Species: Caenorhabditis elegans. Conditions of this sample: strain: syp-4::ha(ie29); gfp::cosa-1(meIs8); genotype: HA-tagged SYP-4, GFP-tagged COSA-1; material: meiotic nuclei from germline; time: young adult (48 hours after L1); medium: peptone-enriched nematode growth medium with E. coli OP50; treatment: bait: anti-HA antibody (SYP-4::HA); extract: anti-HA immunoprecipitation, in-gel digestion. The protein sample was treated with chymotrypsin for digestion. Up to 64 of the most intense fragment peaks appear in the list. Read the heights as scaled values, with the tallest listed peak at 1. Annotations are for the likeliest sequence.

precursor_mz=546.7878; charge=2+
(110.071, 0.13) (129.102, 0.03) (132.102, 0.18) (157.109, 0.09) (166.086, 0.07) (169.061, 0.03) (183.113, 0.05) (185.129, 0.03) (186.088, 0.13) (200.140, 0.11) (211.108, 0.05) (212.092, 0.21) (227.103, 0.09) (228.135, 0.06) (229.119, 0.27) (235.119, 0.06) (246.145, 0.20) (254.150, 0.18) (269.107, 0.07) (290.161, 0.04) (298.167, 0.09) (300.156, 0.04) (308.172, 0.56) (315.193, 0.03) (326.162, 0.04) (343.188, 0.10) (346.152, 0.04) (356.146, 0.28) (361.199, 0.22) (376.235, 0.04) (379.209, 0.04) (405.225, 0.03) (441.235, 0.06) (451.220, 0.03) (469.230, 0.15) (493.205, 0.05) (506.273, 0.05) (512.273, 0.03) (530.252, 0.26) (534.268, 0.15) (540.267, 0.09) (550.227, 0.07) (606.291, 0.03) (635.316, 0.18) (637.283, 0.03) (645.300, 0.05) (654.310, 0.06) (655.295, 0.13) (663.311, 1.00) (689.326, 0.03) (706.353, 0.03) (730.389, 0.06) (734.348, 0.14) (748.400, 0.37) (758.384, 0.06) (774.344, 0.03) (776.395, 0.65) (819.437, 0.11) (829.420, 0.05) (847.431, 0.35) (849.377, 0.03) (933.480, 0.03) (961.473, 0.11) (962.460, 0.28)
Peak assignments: 132.102 -> y1 +L, 246.145 -> y2 +N, 308.172 -> b3 +LGH, 405.225 -> b4 +P, 534.268 -> b5 +E, 663.311 -> b6 +E, 776.395 -> b7 +I, 847.431 -> b8 +A, 961.473 -> b9 +N, 228.135 -> y2-H2O, 229.119 -> y2-NH3, 300.156 -> y3-NH3, 962.460 -> y9-NH3, 290.161 -> b3-H2O, 645.300 -> b6-H2O, 758.384 -> b7-H2O, 829.420 -> b8-H2O, 506.273 -> a5, 635.316 -> a6, 748.400 -> a7, 819.437 -> a8, 933.480 -> a9, 185.129 -> internal IA, 186.088 -> internal AN, 227.103 -> internal PE, 235.119 -> internal HP, 356.146 -> internal PEE, 469.230 -> internal PEEI, 493.205 -> internal HPEE, 540.267 -> internal PEEIA, 654.310 -> internal PEEIAN, 110.071 -> imm(H)
ID: LGHPEEIANL
Confidence: firm, 99%
Precursor mass error: -0.1 ppm | Intensity explained: 71% | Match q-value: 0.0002 | Protein: Uncharacterized oxidoreductase F53C11.3 (decr-1.1, Q93761) | Specificity: one end was not made by the enzyme